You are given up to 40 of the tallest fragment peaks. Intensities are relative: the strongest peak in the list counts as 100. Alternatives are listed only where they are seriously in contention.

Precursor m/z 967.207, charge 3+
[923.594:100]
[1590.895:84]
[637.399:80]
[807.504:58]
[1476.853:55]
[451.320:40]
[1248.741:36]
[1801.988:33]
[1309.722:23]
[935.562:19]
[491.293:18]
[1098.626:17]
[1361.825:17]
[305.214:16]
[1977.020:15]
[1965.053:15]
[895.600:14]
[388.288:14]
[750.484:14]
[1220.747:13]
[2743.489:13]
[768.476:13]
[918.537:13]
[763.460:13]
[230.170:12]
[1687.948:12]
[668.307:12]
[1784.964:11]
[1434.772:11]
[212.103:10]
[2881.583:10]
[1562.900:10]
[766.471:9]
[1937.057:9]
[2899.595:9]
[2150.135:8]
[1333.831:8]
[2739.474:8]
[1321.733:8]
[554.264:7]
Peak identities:
212.103	int. NP
305.214	tag ion
451.320	y1
491.293	b1
554.264	int. PPMID
637.399	y2
668.307	int. PPMIDN
750.484	y3
807.504	y4
895.600	a2
918.537	y5-17
923.594	b2
935.562	y5
1098.626	y6
1220.747	a5
1248.741	b5
1309.722	y8
1333.831	a6
1361.825	b6
1476.853	b7
1562.900	a8
1590.895	b8
1687.948	b9
1784.964	b10-17
1801.988	b10
1937.057	a11
1965.053	b11
1977.020	y14
2150.135	b13
2899.595	precursor
Ranked matches:
1) [TMTpro]-WK[TMTpro]PPMIDNPNYQGIWK[TMTpro] [secure, 99%]
Modifications: a TMTpro tag on the N-terminus, a TMTpro tag on K2 and a TMTpro tag on K16
Formula: C118[13C]21H210N26[15N]6O32S
Share of listed intensity explained: 88%
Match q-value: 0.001
Protein: Calnexin (Canx, P35565)
Residues: 384-399
Taxon: Rattus norvegicus
Observed mass: 2898.599 Da
Residues the ladder does not order: P3-M5

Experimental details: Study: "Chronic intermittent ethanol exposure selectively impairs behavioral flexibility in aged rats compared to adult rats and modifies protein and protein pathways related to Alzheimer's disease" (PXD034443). Taxonomy: Rattus norvegicus. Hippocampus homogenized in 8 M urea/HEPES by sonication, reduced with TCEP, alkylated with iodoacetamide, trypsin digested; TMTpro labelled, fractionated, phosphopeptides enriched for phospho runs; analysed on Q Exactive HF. Recorded for this sample: material: hippocampus; time: young adult (8 weeks old at start); tmt mix: ethanol gavage and water gavage rats; fraction: 21. Enzyme used for proteolysis: trypsin. Instrument used: Q Exactive HF.